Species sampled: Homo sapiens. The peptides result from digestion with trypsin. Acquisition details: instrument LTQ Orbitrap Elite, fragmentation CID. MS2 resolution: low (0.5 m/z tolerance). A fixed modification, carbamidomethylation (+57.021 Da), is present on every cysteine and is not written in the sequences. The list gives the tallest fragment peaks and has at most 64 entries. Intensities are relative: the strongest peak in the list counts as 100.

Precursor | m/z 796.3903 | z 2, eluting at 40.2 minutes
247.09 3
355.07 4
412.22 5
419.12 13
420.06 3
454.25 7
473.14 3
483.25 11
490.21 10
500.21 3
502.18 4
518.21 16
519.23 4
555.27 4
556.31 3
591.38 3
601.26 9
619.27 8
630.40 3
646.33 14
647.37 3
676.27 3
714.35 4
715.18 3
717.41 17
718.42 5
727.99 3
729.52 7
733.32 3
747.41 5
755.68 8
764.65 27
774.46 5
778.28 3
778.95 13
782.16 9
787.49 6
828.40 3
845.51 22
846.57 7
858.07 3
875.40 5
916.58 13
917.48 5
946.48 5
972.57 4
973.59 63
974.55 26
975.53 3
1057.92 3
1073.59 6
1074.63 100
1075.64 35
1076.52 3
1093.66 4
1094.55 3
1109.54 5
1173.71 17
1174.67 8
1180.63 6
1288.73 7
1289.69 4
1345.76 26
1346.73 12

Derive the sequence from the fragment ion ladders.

In neutral form, the 2+ precursor at m/z 796.3903 has a mass of 1590.766 Da.

y ions read from the C-terminal end; the starting point is water plus a proton (19.018):
y(n) 412.22: +393.20 = residues left unassigned
y(n) 483.25: +71.03 = A
y(n) 646.33: +163.08 = Y
y(n) 717.41: +71.08 = A
y(n) 845.51: +128.10 = K/Q
y(n) 916.58: +71.07 = A
y(n) 973.59: +57.01 = G
y(n) 1074.63: +101.04 = T
y(n) 1173.71: +99.08 = V
y(n) 1288.73: +115.02 = D
y(n) 1345.76: +57.03 = G
Last y ion to MH+: 246.01 = perhaps D + M, or F + V, or M(+15.99) + V (order unknown)

In the b series, reading runs from the N-terminus and begins at a proton (1.007):
b2 247.09: +246.08 = perhaps D + M, or F + V, or M(+15.99) + V (order unknown)
b4 419.12: +172.03 = perhaps A + T, or D + G (order unknown)
b5 518.21: +99.09 = V
b6 619.27: +101.06 = T
b7 676.27: +57.00 = G
b8 747.41: +71.14 = A
b9 875.40: +127.99 = K/Q
b10 946.48: +71.08 = A
b11 1109.54: +163.06 = Y
b12 1180.63: +71.09 = A
(MH+ - H2O) less the final b ion: 393.13 = residues left unassigned

These steps get as far as {246.08}GDVTGA(K/Q)AYA{393.20}, leaving the gaps open.

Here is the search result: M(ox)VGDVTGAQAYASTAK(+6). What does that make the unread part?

246.08 = M(ox)V (calculated 246.104)
393.20 = STAK(+6) (calculated 393.232)
Its calculated mass is 1590.766 Da, and the precursor gives 1590.766.

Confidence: 99%
Fragment ions: 412.22 = y4 | 483.25 = y5 | 646.33 = y6 | 717.41 = y7 | 845.51 = y8 | 916.58 = y9 | 973.59 = y10 | 1074.63 = y11 | 1173.71 = y12 | 1288.73 = y13 | 1345.76 = y14 | 247.09 = b2 | 419.12 = b4 | 518.21 = b5 | 619.27 = b6 | 676.27 = b7 | 747.41 = b8 | 875.40 = b9 | 946.48 = b10 | 1109.54 = b11 | 1180.63 = b12 | 828.40 = y8-NH3 | 500.21 = b5-H2O | 601.26 = b6-H2O | 729.52 = b8-H2O | 490.21 = a5 | 591.38 = a6 | 787.49 = parent-H2O²⁺ | 420.06 = b4 isotope | 519.23 = b5 isotope | 647.37 = y6 isotope | 718.42 = y7 isotope | 846.57 = y8 isotope | 917.48 = y9 isotope | 974.55 = y10 isotope | 1075.64 = y11 isotope | 1174.67 = y12 isotope | 1289.69 = y13 isotope | 1346.73 = y14 isotope